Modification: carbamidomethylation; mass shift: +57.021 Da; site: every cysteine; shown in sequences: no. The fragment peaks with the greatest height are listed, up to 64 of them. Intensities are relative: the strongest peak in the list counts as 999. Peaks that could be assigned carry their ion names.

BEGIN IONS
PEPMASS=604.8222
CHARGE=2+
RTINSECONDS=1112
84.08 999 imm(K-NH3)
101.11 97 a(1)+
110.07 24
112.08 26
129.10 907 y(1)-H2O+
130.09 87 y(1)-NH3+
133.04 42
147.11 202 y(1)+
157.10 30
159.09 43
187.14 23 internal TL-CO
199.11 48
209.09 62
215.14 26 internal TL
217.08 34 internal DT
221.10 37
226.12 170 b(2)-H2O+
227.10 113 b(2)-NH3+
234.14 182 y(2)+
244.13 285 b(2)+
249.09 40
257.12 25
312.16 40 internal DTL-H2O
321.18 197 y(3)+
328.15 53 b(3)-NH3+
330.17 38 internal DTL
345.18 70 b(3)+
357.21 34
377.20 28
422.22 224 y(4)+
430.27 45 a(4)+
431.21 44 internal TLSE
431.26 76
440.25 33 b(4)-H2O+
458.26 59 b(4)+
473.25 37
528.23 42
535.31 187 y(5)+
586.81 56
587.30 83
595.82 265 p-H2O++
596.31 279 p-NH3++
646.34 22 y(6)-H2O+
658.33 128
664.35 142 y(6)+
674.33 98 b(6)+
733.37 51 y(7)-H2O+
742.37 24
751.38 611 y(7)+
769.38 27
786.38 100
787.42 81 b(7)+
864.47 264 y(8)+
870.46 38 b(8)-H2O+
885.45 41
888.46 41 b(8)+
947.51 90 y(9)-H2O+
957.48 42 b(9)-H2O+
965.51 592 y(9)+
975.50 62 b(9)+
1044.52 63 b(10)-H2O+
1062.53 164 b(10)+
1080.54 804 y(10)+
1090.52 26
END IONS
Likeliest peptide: KDTLSELTSSK (prob. 99%)
Chemical formula: C50H89N13O21
Calculated monoisotopic mass: 1207.6296 Da
Error: +0.2 ppm
Backbone bonds with an ion: 10 of 10
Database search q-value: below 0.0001
Protein match: Uncharacterized protein (SMACR_00612, A0A8S8ZL82)
Neutral mass: 1207.630 Da
Residues whose order the peaks leave open: none

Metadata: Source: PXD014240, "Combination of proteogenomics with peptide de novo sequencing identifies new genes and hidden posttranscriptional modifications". Sample organism: Sordaria macrospora. Recorded for this sample: strain: R19027 (wild type); genotype: wild type; genome: PRJNA391581; material: mycelium; time: 7 days; medium: BMM liquid medium; method: trypsin digestion, pH 8. For digestion, trypsin was used.